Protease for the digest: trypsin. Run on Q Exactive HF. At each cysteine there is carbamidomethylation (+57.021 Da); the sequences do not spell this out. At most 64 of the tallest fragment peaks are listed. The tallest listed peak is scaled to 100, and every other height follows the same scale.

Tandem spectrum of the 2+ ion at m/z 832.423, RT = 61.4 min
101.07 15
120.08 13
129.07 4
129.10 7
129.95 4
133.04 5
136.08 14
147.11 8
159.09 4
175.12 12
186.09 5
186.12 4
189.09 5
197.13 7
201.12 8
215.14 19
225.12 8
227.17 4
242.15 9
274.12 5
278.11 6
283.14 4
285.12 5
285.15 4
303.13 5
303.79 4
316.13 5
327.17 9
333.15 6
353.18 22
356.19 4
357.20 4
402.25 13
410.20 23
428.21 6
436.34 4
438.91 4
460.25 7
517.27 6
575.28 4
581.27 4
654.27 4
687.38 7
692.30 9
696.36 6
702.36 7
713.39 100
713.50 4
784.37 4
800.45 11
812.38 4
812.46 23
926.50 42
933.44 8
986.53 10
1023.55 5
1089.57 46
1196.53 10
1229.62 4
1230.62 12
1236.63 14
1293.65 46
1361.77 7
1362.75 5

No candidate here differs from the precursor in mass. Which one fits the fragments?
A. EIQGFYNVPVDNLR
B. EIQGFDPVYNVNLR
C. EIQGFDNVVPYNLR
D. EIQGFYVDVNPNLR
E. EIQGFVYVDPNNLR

A
Counting the matched b and y ions gives 11 for A, 7 for B, 7 for C, 8 for D and 7 for E.

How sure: 99%
Fragment matches: 101.07: Imm-Q | 120.08: Imm-F | 136.08: Imm-Y | 175.12: y1 | 186.09: internal-QG | 197.13: internal-VP | 215.14: a2 | 225.12: b2-H2O | 242.15: internal-IQ | 278.11: internal-YN | 333.15: internal-QGF | 353.18: b3-H2O | 402.25: y3 | 410.20: b4-H2O | 428.21: b4 | 517.27: y4 | 575.28: b5 | 696.36: y6-NH3 | 702.36: y12-H2O++ | 713.39: y6 | 812.46: y7 | 926.50: y8 | 933.44: b8-H2O | 1089.57: y9 | 1236.63: y10 | 1293.65: y11